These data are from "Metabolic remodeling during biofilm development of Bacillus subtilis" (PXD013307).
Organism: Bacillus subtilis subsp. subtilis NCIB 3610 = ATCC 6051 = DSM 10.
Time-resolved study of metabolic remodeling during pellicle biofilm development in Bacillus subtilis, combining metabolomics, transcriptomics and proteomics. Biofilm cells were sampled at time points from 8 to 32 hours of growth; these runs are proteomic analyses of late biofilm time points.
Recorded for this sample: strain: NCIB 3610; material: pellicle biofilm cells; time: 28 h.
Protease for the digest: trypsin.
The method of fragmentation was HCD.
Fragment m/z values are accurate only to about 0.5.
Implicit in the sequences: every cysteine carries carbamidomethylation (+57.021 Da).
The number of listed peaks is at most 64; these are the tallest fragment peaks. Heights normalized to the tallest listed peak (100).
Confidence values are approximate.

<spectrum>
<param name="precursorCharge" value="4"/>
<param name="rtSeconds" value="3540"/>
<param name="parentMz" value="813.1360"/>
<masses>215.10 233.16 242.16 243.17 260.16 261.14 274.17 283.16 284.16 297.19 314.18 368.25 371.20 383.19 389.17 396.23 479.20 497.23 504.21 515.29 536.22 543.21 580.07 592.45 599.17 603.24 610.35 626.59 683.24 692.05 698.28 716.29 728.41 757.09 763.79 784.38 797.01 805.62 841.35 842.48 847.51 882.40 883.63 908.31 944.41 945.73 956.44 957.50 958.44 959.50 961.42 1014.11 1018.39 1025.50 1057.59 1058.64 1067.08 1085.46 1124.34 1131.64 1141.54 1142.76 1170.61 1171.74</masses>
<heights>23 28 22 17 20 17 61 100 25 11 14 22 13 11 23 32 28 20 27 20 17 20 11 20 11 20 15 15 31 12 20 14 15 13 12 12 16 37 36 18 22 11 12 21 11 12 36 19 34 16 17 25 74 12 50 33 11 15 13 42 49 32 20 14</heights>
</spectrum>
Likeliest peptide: VDTQSDESVDTCPSTPGQLTLGNMLVDELK [high, 90%]
Modified residues: only the fixed ones; Molecular formula: C134H221N35O54S2; Theoretical neutral mass: 3248.5065 Da; Precursor mass error: +2.6 ppm; Share of listed intensity explained: 22%; Backbone bonds with an ion: 10 of 29; Protein match: Peptidase T (pepT, P55179); Protein positions: 15-44; Protein's organism: Bacillus subtilis; Measured neutral mass: 3248.515 Da; Order taken from the database: V1-D2, T3-P13, S14-T20, G22-N23, L29-K30
Assignments:
1018.39,y9
1131.64,y10
504.21,y4
389.17,y3
215.10,b2
847.51,y7
242.16,y2-H2O
908.31,y17++
603.24,y5
260.16,y2
961.42,b9 or y8
716.29,y6
371.20,y3-H2O